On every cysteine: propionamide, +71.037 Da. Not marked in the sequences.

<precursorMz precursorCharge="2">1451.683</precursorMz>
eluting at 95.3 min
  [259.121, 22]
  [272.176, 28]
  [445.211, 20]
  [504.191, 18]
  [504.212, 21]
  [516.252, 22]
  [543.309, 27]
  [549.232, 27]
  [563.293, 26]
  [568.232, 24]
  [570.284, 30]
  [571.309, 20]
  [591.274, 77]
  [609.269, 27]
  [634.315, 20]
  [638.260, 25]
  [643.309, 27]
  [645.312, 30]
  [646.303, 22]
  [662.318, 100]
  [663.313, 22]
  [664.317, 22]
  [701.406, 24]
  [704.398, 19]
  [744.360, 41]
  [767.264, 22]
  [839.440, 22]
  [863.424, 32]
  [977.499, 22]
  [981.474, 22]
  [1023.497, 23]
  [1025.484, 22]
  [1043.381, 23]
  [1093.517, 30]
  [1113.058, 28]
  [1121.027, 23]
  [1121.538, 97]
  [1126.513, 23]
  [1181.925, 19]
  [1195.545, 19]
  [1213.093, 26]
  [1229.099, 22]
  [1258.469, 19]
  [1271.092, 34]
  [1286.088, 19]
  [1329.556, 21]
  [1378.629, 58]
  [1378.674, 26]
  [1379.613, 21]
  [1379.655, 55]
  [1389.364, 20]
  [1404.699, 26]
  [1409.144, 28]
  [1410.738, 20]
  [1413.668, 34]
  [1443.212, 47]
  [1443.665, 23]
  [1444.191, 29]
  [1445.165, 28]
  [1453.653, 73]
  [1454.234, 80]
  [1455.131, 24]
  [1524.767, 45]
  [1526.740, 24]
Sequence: none found
Neutral mass: 2901.351 Da

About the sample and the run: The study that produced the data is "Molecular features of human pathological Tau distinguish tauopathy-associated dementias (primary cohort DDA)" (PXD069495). The biological material was derived from Homo sapiens. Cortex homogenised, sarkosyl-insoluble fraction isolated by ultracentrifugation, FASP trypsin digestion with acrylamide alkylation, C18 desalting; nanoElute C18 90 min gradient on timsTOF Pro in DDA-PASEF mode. Sample details: material: cerebral cortex; clinical group: Alzheimer disease; extract: sarkosyl-insoluble fraction. Enzyme used for proteolysis: trypsin. MS instrument: timsTOF Pro.